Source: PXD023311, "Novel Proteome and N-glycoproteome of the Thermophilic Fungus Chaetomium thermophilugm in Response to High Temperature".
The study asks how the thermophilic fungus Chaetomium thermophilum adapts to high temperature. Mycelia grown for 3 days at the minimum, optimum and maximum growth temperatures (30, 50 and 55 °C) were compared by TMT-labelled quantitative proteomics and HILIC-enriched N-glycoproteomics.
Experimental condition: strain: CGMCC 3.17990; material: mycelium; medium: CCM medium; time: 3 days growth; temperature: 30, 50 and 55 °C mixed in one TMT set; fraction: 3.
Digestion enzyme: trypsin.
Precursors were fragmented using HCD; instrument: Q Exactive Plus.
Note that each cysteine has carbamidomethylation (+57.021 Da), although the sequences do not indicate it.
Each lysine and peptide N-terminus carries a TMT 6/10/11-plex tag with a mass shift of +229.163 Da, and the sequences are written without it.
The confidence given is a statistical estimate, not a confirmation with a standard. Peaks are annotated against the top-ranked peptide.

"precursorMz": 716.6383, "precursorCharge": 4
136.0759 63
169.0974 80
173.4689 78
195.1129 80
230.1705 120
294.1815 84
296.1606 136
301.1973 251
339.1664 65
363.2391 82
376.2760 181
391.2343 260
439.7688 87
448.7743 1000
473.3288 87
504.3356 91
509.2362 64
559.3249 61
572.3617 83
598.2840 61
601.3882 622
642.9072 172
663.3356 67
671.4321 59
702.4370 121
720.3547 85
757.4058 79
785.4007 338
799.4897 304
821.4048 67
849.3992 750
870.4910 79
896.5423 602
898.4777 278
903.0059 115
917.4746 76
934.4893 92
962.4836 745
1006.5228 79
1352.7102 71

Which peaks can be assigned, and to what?
169.0974 = internal-PA, 195.1129 = internal-PP, 230.1705 = tag ion, 294.1815 = internal-PPV, 296.1606 = internal-PPT, 301.1973 = y3^2, 376.2760 = y1, 391.2343 = internal-PPPV, 439.7688 = y6-H2O^2, 448.7743 = y6^2, 504.3356 = y2, 559.3249 = internal-PPPVPA, 601.3882 = y3, 663.3356 = b4, 702.4370 = y4, 720.3547 = b5, 785.4007 = b6-CH4SO, 799.4897 = y5, 821.4048 = a6, 849.3992 = b6, 896.5423 = y6, 903.0059 = y16^2, 934.4893 = a7, 962.4836 = b7, 1352.7102 = b11

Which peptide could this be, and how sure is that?
M(+15.99)QTGGELPPPVPASTSTAPPTPQK, very high, 99%

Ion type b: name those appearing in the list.
b4, b5, b6, b7 and b11.